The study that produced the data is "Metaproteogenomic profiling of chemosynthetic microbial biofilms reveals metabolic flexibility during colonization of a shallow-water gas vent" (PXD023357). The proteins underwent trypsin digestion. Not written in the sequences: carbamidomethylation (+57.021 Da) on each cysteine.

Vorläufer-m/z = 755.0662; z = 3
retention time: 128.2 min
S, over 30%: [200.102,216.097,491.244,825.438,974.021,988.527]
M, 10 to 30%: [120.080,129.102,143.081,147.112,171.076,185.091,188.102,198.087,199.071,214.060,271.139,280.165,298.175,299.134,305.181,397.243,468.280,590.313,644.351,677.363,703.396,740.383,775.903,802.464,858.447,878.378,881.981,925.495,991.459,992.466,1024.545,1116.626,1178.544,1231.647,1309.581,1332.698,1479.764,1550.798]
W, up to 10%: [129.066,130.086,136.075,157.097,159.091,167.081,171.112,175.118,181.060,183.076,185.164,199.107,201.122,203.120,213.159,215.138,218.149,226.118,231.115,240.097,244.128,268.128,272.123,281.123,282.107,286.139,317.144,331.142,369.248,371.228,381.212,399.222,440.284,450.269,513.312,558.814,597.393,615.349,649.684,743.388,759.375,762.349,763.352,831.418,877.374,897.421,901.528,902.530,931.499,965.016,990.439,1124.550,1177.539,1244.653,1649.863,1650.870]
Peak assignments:
147.112  y1 +K
218.149  y2 +A
305.181  y3 +S
491.244  y5 +GE
590.313  y6 +V
703.396  y7 +L
802.464  y8 +V
988.527  y10 +GE
1116.626  y11 +K
558.814  y11 2+
1231.647  y12 +D
1479.764  y14 +FT
740.383  y14 2+
1550.798  y15 +A
775.903  y15 2+
1649.863  y16 +V
825.438  y16 2+
881.981  y17 2+ +I
925.495  y18 2+ +S
974.021  y19 2+ +P
649.684  y19 3+
1024.545  y20 2+ +T
216.097  b2 +NT
317.144  b3 +T
129.102  y1-H2O
130.086  y1-NH3
201.122  y2-NH3
965.016  y19-H2O 2+
198.087  b2-H2O
199.071  b2-NH3
299.134  b3-H2O
188.102  a2
157.097  internal-VG
167.081  internal-PS-H2O
171.112  internal-VA
185.091  internal-PS
185.164  internal-IV-CO
199.107  internal-TP
213.159  internal-IV
244.128  internal-DK
268.128  internal-TPS-H2O
280.165  internal-PSI-H2O
286.139  internal-TPS
298.175  internal-PSI
369.248  internal-VLVG
371.228  internal-SIVA
397.243  internal-PSIV
399.222  internal-TPSI
468.280  internal-PSIVA
615.349  internal-PSIVAF
120.080  imm F
1650.870  y16 13C
Interpretation: NTTPSIVAFTDKGEVLVGESAK
P(correct): 0.50
Also possible: NTTPSIVAFTDKGEVIVGESAK (0.50)
Mass alone cannot separate the I and L versions.
Precursor neutral mass: 2262.177 Da